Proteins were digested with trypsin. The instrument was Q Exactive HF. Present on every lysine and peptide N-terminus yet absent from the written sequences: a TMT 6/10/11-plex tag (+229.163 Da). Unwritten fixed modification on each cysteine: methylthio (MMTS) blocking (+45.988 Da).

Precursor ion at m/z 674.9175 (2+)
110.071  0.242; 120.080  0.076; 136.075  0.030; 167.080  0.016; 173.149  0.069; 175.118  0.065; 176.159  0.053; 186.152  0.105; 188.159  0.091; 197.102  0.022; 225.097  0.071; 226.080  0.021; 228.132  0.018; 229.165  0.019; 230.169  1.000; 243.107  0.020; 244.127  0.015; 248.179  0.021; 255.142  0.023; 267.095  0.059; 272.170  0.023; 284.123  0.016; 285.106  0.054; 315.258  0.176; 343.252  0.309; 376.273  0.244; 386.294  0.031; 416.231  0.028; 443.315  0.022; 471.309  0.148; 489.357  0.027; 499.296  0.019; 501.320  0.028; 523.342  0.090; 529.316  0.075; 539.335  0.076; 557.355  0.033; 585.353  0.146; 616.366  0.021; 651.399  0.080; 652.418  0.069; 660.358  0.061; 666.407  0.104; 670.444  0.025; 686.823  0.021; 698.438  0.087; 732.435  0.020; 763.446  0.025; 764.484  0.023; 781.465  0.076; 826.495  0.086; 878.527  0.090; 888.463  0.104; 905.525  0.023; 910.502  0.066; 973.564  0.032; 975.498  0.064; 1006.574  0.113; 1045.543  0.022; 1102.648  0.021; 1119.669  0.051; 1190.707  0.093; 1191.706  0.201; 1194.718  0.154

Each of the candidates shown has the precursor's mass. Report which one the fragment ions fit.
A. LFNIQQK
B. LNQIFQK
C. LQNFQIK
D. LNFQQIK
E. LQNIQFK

LQNIQFK, listed as E. The counts of b and y ions that match are 4 for A, 8 for B, 10 for C, 6 for D and 12 for E.

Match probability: 0.99
Fragment annotation: 120.080 (imm. F) | 230.169 (tag ion) | 315.258 (a1) | 343.252 (b1) | 376.273 (y1) | 443.315 (a2) | 471.309 (b2) | 523.342 (y2) | 557.355 (a3) | 585.353 (b3) | 651.399 (y3) | 666.407 (parent-NH3++) | 670.444 (a4) | 698.438 (b4) | 764.484 (y4) | 826.495 (b5) | 878.527 (y5) | 973.564 (b6) | 1006.574 (y6)